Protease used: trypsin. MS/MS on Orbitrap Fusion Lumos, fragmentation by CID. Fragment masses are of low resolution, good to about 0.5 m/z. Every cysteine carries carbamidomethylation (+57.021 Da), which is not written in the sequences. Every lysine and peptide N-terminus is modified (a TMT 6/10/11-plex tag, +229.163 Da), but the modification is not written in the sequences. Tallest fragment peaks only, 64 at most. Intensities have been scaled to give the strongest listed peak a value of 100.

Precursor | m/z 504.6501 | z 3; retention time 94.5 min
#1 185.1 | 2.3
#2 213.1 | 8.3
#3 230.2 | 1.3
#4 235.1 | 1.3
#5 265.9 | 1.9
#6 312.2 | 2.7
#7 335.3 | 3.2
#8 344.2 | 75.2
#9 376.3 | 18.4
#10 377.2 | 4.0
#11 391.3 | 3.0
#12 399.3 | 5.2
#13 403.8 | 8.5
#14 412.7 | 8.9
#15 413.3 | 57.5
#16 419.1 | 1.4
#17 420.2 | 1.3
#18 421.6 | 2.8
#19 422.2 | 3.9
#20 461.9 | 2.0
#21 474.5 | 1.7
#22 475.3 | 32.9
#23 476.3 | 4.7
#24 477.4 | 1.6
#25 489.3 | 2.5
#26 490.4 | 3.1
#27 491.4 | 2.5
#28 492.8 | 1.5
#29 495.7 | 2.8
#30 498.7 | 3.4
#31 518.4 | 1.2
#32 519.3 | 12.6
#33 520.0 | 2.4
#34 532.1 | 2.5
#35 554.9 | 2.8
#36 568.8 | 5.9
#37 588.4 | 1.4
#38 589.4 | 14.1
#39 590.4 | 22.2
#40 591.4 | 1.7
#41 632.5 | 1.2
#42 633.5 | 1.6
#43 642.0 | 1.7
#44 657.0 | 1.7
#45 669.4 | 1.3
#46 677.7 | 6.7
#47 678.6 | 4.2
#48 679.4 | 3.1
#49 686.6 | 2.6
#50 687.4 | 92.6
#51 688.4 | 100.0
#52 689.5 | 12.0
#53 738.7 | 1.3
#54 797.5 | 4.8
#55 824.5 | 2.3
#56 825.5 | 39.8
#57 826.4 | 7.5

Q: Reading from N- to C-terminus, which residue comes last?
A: Lysine, symbol K.

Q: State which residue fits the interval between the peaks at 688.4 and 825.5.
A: The peaks are 137.1 apart, matching histidine (H) with residue mass 137.1.

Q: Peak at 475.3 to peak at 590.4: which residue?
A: The spacing of 115.1 matches aspartate (D), whose residue mass is 115.0.

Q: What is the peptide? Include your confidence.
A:
1) FVLVHPDVK	0.99

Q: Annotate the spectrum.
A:
mz,ion
688.4,b(4)
687.4,y(4)
344.2,y(4)++
825.5,b(5)
475.3,y(2)
590.4,y(3)
376.3,y(1)
589.4,b(3)
519.3,b(7)++ or y(7)++
689.5,b(4) isotope
412.7,y(5)++
403.8,y(5)-H2O++
826.4,b(5) isotope
824.5,y(5)
461.9,b(6)++
591.4,y(3) isotope